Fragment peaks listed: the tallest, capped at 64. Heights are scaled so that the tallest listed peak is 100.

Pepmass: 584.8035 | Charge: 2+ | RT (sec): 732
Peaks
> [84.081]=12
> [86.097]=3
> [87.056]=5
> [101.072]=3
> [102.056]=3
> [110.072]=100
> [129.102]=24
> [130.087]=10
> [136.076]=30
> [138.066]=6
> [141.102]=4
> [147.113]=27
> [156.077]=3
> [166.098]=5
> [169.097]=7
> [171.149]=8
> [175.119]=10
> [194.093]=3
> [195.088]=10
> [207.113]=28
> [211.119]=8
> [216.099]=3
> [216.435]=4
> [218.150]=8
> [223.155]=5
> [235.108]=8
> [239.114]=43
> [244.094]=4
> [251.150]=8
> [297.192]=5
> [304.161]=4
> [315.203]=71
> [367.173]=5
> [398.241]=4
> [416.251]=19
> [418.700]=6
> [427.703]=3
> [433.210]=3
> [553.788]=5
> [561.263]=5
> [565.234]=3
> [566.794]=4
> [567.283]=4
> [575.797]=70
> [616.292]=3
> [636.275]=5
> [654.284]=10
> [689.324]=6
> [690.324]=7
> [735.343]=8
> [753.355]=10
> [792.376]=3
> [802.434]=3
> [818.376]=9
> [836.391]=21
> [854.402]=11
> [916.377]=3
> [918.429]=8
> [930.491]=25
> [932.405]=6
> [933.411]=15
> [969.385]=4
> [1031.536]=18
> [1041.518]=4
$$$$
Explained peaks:
m/z 147.113: y1
m/z 218.150: y2
m/z 315.203: y3
m/z 416.251: y4
m/z 802.434: y8
m/z 930.491: y10
m/z 1031.536: y11
m/z 239.114: b2
m/z 367.173: b4
m/z 654.284: b7
m/z 753.355: b8
m/z 854.402: b9
m/z 427.703: b9++
m/z 129.102: y1-H2O
m/z 130.087: y1-NH3
m/z 297.192: y3-H2O
m/z 398.241: y4-H2O
m/z 565.234: b6-H2O
m/z 636.275: b7-H2O
m/z 735.343: b8-H2O
m/z 836.391: b9-H2O
m/z 418.700: b9-H2O++
m/z 211.119: a2
m/z 575.797: precursor-H2O++
m/z 141.102: PA-CO internal
m/z 169.097: PA internal
m/z 216.099: GAS internal
m/z 84.081: immonium K-NH3
m/z 102.056: immonium E
m/z 110.072: immonium H
Possible sequences:
1. HTGASEAVTPAK | very high, 99%
Modifications: none
Elemental formula: C49H81N15O18
Precursor mass error: +3.5 ppm
Cleavages seen: 8 of 11

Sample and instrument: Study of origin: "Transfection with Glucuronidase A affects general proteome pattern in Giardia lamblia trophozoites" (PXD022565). In terms of species, the sample is from Giardia duodenalis assemblage B. The protease used was trypsin. Acquired on Q Exactive HF with HCD.